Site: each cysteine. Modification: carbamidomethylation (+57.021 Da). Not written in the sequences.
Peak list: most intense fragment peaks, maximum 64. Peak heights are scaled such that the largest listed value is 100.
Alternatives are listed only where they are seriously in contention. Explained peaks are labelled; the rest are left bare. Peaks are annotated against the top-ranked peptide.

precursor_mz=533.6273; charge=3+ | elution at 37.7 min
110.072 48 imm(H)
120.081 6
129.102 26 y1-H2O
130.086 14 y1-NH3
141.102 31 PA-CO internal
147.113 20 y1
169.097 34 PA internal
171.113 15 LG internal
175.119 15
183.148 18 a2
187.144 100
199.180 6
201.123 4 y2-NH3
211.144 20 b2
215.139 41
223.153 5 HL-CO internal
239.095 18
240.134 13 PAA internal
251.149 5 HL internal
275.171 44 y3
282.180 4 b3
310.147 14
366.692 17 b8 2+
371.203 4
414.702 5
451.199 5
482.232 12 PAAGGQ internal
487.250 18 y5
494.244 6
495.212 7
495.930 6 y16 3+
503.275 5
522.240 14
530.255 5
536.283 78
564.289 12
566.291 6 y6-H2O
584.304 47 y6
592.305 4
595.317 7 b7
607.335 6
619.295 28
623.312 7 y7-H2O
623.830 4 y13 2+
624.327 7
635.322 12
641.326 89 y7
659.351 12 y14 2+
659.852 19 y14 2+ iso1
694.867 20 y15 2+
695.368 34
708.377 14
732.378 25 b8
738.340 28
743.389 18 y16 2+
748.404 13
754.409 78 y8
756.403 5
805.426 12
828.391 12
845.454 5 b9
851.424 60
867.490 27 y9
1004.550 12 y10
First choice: LPAAGGQHLLGPPDGAK - 99%
Mods: none; Precursor error: +1.5 ppm; Bonds covered: 12 of 16; Taxon: Homo sapiens; Order not fixed by the main ion series: G5-Q7, P13-D14, G15-A16

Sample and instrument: The origin of the sample is Homo sapiens. Acquired with HCD fragmentation.